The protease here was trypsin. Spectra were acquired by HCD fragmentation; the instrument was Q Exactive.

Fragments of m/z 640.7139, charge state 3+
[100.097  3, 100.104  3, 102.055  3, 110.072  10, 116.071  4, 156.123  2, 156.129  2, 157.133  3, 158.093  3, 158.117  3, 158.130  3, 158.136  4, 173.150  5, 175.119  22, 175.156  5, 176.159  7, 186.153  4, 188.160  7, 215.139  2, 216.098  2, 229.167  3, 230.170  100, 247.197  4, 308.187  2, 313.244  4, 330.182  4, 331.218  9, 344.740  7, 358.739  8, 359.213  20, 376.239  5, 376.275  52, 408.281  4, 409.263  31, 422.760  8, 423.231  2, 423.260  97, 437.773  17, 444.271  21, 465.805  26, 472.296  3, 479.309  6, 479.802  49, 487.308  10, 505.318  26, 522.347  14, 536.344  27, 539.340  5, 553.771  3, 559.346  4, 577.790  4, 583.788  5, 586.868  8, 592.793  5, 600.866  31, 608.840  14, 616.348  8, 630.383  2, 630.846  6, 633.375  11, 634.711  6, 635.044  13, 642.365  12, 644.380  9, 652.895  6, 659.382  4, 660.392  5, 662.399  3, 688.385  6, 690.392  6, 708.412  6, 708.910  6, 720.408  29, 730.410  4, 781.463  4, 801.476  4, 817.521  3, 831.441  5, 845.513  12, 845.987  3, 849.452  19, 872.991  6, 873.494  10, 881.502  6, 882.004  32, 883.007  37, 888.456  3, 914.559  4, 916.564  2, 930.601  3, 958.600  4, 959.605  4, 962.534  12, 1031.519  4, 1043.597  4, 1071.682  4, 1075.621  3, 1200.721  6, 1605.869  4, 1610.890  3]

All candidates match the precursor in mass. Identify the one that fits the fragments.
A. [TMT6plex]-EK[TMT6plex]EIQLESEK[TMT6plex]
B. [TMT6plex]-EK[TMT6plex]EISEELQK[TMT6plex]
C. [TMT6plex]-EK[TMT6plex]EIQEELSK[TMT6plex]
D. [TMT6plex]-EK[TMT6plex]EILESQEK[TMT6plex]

The answer is [TMT6plex]-EK[TMT6plex]EILESQEK[TMT6plex], option D. Matched ions (b and y): 12 for A, 11 for B, 10 for C and 20 for D.

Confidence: confident
Fragment ions: imm(E) at 102.055; int SQ at 216.098; intact tag at 230.170; y3-18^2+ at 308.187; a1 at 331.218; b2^2+ at 358.739; b1 at 359.213; y1 at 376.275; b3^2+ at 423.260; b4^2+ at 479.802; y2-18 at 487.308; y2 at 505.318; b5^2+ at 536.344; b6^2+ at 600.866; y3-17 at 616.348; y3 at 633.375; precursor-18^3+ at 634.711; precursor-17^3+ at 635.044; b7^2+ at 644.380; b8^2+ at 708.412; b8^2+ isotope at 708.910; y4 at 720.408; y9^2+ at 781.463; a3 at 817.521; y5-18 at 831.441; b3 at 845.513; y5 at 849.452; a4 at 930.601; b4 at 958.600; b4 isotope at 959.605; y6 at 962.534; b5 at 1071.682; y7 at 1075.621; b6 at 1200.721